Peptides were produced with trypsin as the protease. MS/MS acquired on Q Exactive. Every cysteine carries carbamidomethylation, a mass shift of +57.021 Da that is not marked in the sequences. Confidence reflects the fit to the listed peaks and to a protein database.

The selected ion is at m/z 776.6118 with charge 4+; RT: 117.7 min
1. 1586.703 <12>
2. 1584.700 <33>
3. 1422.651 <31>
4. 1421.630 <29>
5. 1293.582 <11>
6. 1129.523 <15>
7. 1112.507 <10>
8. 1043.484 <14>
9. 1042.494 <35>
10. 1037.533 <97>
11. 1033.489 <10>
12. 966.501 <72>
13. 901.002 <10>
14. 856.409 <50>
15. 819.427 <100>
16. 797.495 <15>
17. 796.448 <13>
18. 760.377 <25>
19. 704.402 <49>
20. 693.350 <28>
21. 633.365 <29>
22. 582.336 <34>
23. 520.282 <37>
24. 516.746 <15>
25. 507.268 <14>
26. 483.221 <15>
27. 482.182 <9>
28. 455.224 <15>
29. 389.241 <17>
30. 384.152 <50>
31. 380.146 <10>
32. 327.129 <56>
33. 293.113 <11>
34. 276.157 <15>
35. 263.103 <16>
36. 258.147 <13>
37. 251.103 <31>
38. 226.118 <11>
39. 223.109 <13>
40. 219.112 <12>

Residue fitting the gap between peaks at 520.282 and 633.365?
It works out to 113.083, which fits leucine or isoleucine (L/I) (residue mass 113.084).

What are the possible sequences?
- AIGHQWYWSYEYPNDGVAFDALMLEK [0.99]

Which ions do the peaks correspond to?
276.157 -> y2 | 389.241 -> y3 | 520.282 -> y4 | 633.365 -> y5 | 704.402 -> y6 | 819.427 -> y7 | 966.501 -> y8 | 1037.533 -> y9 | 760.377 -> y14²⁺ | 507.268 -> b5 | 693.350 -> b6 | 856.409 -> b7 | 1042.494 -> b8 | 1129.523 -> b9 | 1421.630 -> b11 | 1584.700 -> b12 | 258.147 -> y2-H2O | 1422.651 -> y23-H2O²⁺ | 1112.507 -> b9-NH3 | 219.112 -> internal-AF | 223.109 -> internal-SY-CO | 251.103 -> internal-SY | 263.103 -> internal-FD | 293.113 -> internal-YE | 327.129 -> internal-PND | 380.146 -> internal-SYE | 384.152 -> internal-PNDG | 483.221 -> internal-PNDGV

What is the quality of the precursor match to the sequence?
A theoretical m/z of 776.6128 puts the error at -1.3 ppm.

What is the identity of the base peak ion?
m/z 819.427 is due to y7, that is, the last 7 residues (DALMLEK), charge 1+.

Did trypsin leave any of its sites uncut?
It has none.

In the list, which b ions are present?
b5, b6, b7, b8, b9, b11 and b12.